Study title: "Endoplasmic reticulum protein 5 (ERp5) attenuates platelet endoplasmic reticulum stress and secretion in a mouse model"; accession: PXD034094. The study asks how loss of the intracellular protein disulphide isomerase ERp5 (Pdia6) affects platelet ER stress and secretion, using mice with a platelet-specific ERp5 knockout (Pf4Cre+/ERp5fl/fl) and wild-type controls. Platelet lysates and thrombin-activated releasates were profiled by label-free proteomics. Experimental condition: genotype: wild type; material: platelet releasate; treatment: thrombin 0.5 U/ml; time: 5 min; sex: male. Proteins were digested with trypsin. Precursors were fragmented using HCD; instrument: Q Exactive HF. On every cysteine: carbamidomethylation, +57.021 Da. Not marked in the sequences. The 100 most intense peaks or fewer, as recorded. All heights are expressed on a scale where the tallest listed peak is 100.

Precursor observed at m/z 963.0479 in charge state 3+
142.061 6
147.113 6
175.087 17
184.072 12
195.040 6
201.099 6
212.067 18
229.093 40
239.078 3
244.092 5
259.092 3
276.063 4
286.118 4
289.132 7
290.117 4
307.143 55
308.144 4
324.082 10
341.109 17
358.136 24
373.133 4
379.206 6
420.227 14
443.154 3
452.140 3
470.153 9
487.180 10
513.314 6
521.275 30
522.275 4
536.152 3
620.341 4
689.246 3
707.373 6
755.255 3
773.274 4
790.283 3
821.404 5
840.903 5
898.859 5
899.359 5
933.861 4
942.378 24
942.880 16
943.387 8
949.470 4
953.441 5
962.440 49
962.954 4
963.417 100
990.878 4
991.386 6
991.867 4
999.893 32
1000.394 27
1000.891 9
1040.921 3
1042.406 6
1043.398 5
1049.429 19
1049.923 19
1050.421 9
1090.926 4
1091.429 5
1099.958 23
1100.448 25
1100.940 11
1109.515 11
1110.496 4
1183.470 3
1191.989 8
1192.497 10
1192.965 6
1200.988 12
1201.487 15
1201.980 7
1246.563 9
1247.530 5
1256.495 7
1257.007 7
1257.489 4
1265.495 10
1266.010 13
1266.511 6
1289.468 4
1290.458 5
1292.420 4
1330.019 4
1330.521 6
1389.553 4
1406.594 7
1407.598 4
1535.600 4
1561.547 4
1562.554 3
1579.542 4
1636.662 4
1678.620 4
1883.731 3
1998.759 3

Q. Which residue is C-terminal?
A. Lysine, symbol K.

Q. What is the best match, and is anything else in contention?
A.
#1 NNEEW[Oxidation]TVDSCTECHCQNSVTICK (confidence 90%)

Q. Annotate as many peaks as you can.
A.
147.11 y1
307.14 y2
420.23 y3
521.28 y4
620.34 y5
707.37 y6
949.47 y8
1109.52 y9
1246.56 y10
1406.59 y11
1636.66 y13
898.86 y14++
1883.73 y15
942.38 y15++
1998.76 y16
999.89 y16++
1049.43 y17++
1099.96 y18++
1200.99 y19++
1265.50 y20++
1330.02 y21++
229.09 b2
358.14 b3
487.18 b4
689.25 b5
289.13 y2-H2O
290.12 y2-NH3
1389.55 y11-NH3
933.86 y15-NH3++
990.88 y16-H2O++
991.39 y16-NH3++
1040.92 y17-NH3++
1090.93 y18-H2O++
1191.99 y19-H2O++
1256.50 y20-H2O++
212.07 b2-NH3
341.11 b3-NH3
470.15 b4-NH3
773.27 b6-NH3
201.10 a2
244.09 internal NE
259.09 internal EE
373.13 internal NEE
308.14 y2 iso1
522.28 y4 iso1
899.36 y14++ iso1
942.88 y15++ iso1
943.39 y15++ iso2
1000.39 y16++ iso1
1000.89 y16++ iso2
1049.92 y17++ iso1
1050.42 y17++ iso2
1091.43 y18-H2O++ iso1
1192.50 y19-H2O++ iso1
1201.49 y19++ iso1
1201.98 y19++ iso2
1257.01 y20-H2O++ iso1
1330.52 y21++ iso1
1407.60 y11 iso1

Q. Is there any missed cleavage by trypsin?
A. None present.